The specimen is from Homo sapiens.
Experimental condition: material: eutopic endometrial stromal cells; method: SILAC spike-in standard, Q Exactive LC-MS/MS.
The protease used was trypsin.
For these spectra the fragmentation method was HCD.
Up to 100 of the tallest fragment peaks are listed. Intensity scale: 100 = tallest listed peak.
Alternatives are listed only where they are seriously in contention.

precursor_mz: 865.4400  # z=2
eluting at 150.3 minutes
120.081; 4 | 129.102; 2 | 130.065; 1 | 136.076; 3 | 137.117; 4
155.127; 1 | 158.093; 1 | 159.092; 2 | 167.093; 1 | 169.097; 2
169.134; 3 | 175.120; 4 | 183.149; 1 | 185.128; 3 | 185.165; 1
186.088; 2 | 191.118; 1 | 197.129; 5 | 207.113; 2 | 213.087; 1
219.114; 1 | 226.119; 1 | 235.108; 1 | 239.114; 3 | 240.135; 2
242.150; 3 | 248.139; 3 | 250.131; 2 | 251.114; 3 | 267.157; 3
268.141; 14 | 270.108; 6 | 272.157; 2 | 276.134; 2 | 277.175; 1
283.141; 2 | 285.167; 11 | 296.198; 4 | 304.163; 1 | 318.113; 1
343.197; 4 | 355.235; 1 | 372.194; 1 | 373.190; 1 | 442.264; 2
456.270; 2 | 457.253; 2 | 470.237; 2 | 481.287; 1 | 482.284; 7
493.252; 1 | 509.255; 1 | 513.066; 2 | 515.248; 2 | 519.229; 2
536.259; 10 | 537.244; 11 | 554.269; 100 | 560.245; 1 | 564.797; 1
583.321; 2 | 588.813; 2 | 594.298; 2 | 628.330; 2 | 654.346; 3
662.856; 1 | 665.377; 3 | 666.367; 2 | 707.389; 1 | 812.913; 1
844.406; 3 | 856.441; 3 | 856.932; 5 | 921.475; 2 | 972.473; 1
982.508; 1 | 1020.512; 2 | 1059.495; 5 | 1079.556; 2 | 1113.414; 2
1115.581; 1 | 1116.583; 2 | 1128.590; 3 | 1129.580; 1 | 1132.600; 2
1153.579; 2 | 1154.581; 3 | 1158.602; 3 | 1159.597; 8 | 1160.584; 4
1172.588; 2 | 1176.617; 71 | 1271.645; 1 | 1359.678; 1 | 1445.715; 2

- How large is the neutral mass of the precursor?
  1728.865 Da, i.e. (m/z − 1.00728) × 2.

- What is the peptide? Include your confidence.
  QRPGDPPFQITFNGR
Probability: 99%
Next best: none

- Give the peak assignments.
  120.081 (Imm-F); 158.093 (y1-17); 175.120 (y1); 213.087 (internal DP); 242.150 (internal QI); 248.139 (internal FQ-28); 267.157 (b2-18); 268.141 (b2-17); 270.108 (internal PGD); 276.134 (internal FQ); 285.167 (b2); 343.197 (internal QIT); 373.190 (internal PFQ); 470.237 (internal PPFQ); 493.252 (y4); 536.259 (b5-18); 537.244 (b5-17); 554.269 (b5); 583.321 (internal PPFQI); 588.813 (y10(2+)); 594.298 (y5); 707.389 (y6); 856.441 (precursor-18(2+)); 856.932 (precursor-17(2+)); 982.508 (y8); 1079.556 (y9); 1158.602 (y10-18); 1159.597 (y10-17); 1176.617 (y10); 1445.715 (y13)

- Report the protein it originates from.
  Prolyl endopeptidase FAP (FAP, Q12884), residues 174 to 188.

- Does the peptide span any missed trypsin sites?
  None present.

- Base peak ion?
  The m/z 554.269 peak is b5, meaning the first 5 residues (QRPGD), charge 1+.